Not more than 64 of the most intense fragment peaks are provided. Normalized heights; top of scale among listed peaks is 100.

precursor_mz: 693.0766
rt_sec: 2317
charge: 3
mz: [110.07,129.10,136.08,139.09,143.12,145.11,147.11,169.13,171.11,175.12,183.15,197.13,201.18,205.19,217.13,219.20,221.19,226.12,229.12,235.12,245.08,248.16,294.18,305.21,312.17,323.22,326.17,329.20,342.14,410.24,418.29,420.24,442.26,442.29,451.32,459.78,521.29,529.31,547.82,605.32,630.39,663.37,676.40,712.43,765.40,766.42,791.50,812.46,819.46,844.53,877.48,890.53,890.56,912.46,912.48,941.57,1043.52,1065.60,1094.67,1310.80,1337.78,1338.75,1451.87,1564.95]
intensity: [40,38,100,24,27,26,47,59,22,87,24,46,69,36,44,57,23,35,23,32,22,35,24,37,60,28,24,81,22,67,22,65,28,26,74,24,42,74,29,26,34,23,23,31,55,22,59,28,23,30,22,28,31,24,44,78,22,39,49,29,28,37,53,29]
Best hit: [iTRAQ8plex]-RNPFVFAPTLLTVAAR
Estimated confidence: fairly high
Competing matches: none
Modified residues: an iTRAQ 8-plex tag on the N-terminus | Molecular formula: C90[13C]7H157N26[15N]O23 | Theoretical neutral mass: 2076.2151 Da | Precursor mass error: -3.4 ppm | Explained intensity: 14% | Bonds covered: 7 of 15 | Protein match: Albumin domain-containing protein (AFM, A0ABI7XFI2) | Protein positions: 169-184 | Precursor neutral mass: 2076.208 Da
What each peak is:
m/z 175.12: y1
m/z 630.39: y6
m/z 844.53: y8
m/z 941.57: y9
m/z 410.24: b4(2+)
m/z 459.78: b5(2+)
m/z 1065.60: b6

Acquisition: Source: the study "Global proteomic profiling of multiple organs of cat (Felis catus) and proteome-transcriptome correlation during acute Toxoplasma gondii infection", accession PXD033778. Sample source (organism): Felis catus. Cleaved with trypsin. The peptides were measured on TripleTOF 5600.